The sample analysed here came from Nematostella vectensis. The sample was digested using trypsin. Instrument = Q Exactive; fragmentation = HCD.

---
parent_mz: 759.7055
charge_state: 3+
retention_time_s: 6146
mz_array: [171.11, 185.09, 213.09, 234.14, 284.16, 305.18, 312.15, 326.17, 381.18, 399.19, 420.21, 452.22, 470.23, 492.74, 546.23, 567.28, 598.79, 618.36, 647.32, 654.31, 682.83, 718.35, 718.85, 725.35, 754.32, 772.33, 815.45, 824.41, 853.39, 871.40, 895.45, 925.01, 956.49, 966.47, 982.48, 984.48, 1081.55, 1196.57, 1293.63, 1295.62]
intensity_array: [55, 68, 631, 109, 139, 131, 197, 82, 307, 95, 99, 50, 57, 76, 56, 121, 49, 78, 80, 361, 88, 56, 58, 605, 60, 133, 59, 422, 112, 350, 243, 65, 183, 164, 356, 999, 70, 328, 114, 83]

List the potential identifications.
EEMRPEVLPDVSAVASFDASK 99%

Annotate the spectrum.
171.11 int. AV; 185.09 int. PD-CO; 213.09 int. PD; 234.14 y2; 305.18 y3; 312.15 int. PDV; 326.17 int. PEV; 399.19 int. PDVS; 420.21 y4; 470.23 int. PDVSA; 492.74 b8^2; 546.23 b4; 567.28 y5; 598.79 b10^2; 647.32 y13^2; 654.31 y6; 682.83 b12-H2O^2; 718.35 b13-H2O^2; 718.85 b13-H2O^2 iso1; 725.35 y7; 754.32 b6-H2O; 772.33 b6; 824.41 y8; 853.39 b7-H2O; 871.40 b7; 895.45 y9; 956.49 a8; 966.47 b8-H2O; 982.48 y10; 984.48 b8; 1196.57 b10; 1293.63 y13; 1295.62 b11